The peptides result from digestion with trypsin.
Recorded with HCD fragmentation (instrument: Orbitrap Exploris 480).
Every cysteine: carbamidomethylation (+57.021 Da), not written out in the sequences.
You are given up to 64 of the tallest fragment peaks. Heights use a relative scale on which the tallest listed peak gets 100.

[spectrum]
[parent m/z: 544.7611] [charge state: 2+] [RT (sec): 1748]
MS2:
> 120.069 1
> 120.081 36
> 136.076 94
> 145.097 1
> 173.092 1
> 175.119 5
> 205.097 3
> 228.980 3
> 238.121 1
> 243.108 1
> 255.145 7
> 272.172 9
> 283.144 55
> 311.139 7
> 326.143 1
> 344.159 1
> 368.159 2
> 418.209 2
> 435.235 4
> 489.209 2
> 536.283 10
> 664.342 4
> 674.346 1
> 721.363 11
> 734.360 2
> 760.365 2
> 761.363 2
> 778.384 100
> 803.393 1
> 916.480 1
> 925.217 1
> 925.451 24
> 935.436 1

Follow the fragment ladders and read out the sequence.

The precursor sits at m/z 544.7611 with charge 2+, so the neutral mass is 1087.508 Da.

y ladder, starting at 19.018 for water plus a proton, read from the C-terminus:
y1 175.119: +156.101 = R
y2 272.172: +97.053 = P
y3 435.235: +163.063 = Y
y4 536.283: +101.048 = T
y5 664.342: +128.059 = Q
y6 721.363: +57.021 = G
y7 778.384: +57.021 = G
y8 925.451: +147.067 = F
Taking the last y ion from MH+ leaves 163.06 = Y

Take a proton (1.007) as the start and read the b series from the N-terminus:
b2 311.139: +310.132 = tentatively F + Y, order unknown
b3 368.159: +57.020 = G

The matched peptide is YFGGQTYPR, calculated mass 1087.509 Da.

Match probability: 0.99
Ion assignments:
120.08 imm. F
136.08 imm. Y
175.12 y1
205.10 internal FG
243.11 internal GGQ
255.15 y2-NH3
272.17 y2
283.14 a2
311.14 b2
344.16 internal GGQT
368.16 b3
418.21 y3-NH3
435.24 y3
536.28 y4
664.34 y5
721.36 y6
761.36 y7-NH3
778.38 y7
925.45 y8